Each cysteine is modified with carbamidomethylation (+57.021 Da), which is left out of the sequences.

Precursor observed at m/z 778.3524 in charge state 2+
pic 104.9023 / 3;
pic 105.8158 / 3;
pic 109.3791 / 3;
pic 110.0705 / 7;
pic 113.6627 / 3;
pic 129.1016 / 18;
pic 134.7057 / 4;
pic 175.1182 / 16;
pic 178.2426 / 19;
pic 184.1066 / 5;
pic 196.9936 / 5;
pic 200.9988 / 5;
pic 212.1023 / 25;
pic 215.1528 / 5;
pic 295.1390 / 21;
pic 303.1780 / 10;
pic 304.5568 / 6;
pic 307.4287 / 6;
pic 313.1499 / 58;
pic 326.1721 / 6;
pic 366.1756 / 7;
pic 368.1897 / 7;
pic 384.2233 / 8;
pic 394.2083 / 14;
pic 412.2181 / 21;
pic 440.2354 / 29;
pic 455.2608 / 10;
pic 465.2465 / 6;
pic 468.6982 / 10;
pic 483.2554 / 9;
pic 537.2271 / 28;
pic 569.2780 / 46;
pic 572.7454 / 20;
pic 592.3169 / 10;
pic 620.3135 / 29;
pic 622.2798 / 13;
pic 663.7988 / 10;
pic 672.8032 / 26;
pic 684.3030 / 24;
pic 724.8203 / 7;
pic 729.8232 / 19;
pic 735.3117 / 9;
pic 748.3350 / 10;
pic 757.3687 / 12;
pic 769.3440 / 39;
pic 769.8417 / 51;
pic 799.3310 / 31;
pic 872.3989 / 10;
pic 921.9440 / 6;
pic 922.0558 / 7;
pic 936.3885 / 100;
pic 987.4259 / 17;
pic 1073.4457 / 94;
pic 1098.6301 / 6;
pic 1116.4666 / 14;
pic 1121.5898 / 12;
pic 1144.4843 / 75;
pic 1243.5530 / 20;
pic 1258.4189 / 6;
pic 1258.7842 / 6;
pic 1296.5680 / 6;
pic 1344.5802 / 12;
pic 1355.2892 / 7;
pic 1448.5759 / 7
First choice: PNTVAHHDDEHGAR
Estimated probability: 0.99
Competing matches: none found
Chemical formula: C63H94N24O23
Calculated mass: 1554.6924 Da
Precursor mass error: -1.4 ppm
Cleavages seen: 12 of 13
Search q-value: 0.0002
Specificity: one end was not made by the enzyme
Stretches of unproven order: G12-A13
Peak assignments: {"y1": 175.1182, "y3": 303.1780, "y4": 440.2354, "y5": 569.2780, "y6": 684.3030, "y7": 799.3310, "y8": 936.3885, "y8++": 468.6982, "y9": 1073.4457, "y9++": 537.2271, "y10": 1144.4843, "y10++": 572.7454, "y11": 1243.5530, "y11++": 622.2798, "y12++": 672.8032, "y13++": 729.8232, "b2": 212.1023, "b3": 313.1499, "b4": 412.2181, "b5": 483.2554, "b6": 620.3135, "b7": 757.3687, "b8": 872.3989, "b9": 987.4259, "b10": 1116.4666, "y12-H2O++": 663.7988, "b3-H2O": 295.1390, "b4-H2O": 394.2083, "b5-H2O": 465.2465, "a2": 184.1066, "a4": 384.2233, "a5": 455.2608, "a6": 592.3169, "p-H2O++": 769.3440, "p-NH3++": 769.8417, "imm H": 110.0705}

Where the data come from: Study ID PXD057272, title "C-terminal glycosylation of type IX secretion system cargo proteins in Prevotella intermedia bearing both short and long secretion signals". Organism: Prevotella intermedia ATCC 25611 = DSM 20706. Cleaved with trypsin. Fragment spectra were generated by HCD and measured on Orbitrap Fusion Lumos.